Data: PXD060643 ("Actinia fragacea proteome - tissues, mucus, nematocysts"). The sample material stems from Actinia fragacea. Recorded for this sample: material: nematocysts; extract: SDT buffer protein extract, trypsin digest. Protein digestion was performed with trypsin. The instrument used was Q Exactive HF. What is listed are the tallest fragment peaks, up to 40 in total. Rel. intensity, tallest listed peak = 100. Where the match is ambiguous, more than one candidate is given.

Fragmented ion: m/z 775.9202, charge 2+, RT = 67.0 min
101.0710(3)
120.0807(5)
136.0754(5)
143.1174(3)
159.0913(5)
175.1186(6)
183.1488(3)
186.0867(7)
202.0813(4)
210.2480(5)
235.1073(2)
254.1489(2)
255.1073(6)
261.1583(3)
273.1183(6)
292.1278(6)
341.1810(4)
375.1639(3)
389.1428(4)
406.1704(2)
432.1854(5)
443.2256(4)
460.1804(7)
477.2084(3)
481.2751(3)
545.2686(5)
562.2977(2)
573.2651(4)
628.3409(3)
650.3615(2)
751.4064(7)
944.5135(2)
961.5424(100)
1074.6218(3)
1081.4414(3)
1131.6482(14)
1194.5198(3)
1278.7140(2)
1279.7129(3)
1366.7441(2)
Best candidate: not identified
Measured neutral mass: 1549.826 Da